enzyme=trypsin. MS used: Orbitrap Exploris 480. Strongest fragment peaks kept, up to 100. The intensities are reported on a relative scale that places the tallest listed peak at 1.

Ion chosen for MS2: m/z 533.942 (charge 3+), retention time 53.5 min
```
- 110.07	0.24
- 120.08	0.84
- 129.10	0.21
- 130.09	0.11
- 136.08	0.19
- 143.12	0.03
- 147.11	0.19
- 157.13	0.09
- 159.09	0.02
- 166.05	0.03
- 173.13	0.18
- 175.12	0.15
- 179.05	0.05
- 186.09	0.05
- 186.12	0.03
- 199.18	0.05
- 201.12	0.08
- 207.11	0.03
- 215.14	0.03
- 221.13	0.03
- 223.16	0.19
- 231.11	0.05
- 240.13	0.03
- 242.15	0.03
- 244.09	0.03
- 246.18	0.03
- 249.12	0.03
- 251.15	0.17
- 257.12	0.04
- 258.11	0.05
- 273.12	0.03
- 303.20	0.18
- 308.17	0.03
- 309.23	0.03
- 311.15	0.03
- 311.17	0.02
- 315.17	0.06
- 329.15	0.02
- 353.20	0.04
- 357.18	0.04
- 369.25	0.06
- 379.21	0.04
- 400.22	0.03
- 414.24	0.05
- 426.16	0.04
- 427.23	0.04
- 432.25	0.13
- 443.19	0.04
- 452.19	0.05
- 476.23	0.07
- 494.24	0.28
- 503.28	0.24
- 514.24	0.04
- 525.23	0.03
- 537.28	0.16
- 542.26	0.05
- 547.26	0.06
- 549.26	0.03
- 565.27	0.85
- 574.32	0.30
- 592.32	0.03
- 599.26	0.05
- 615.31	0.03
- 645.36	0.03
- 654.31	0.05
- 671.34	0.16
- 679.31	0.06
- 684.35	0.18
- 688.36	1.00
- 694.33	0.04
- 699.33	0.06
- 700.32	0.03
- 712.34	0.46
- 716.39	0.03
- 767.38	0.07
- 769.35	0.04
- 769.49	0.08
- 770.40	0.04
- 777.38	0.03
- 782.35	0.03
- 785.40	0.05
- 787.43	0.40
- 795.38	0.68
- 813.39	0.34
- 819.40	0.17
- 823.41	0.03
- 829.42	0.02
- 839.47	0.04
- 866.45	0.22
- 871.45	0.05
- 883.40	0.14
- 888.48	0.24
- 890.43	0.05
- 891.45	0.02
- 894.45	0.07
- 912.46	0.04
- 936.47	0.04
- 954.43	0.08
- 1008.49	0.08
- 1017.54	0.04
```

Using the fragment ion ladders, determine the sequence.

Precursor record: m/z 533.942 | charge 3+ | neutral mass 1598.804 Da.

The y series is read from the C-terminus and starts from water plus a proton (19.018):
y1 147.11: +128.09 = K
y2 246.18: +99.07 = V
y3 303.20: +57.02 = G
y4 432.25: +129.05 = E
y5 503.28: +71.03 = A
y6 574.32: +71.04 = A
y7 688.36: +114.04 = N
y8 787.43: +99.07 = V
y9 888.48: +101.05 = T
MH+ minus the last y ion: 711.33 = a stretch of undetermined residues

The b series is read from the N-terminus and starts from a proton (1.007):
b2 251.15: +250.14 = a gap, perhaps H + L/I
b3 308.17: +57.02 = G
b4 379.21: +71.04 = A
b5 494.24: +115.03 = D
b6 565.27: +71.03 = A
b7 712.34: +147.07 = F
b8 813.39: +101.05 = T
b9 912.46: +99.07 = V

So far the sequence reads {250.14}GADAFTVNAAEGVK, with masses in place of the unread parts.

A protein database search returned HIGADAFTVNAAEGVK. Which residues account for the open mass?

Gap 250.14 -> HI (250.143)
Its calculated mass is 1598.805 Da, and the precursor gives 1598.804.

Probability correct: 99%
Fragment matches:
mz,ion
147.11,y1 +K
246.18,y2 +V
303.20,y3 +G
432.25,y4 +E
503.28,y5 +A
574.32,y6 +A
688.36,y7 +N
787.43,y8 +V
888.48,y9 +T
251.15,b2 +HI
308.17,b3 +G
379.21,b4 +A
494.24,b5 +D
565.27,b6 +A
712.34,b7 +F
813.39,b8 +T
912.46,b9 +V
129.10,y1-H2O
130.09,y1-NH3
414.24,y4-H2O
671.34,y7-NH3
770.40,y8-NH3
871.45,y9-NH3
1017.54,y10-H2O
476.23,b5-H2O
547.26,b6-H2O
694.33,b7-H2O
795.38,b8-H2O
894.45,b9-H2O
1008.49,b10-H2O
223.16,a2
537.28,a6
684.35,a7
785.40,a8
173.13,TV-CO internal
186.09,NA internal
201.12,TV internal
221.13,FT-CO internal
231.11,FT-H2O internal
242.15,IGA internal
244.09,GAD internal
249.12,FT internal
257.12,NAA internal
258.11,ADA internal
315.17,TVN internal
329.15,AAEG internal
357.18,IGAD internal
110.07,immonium H
120.08,immonium F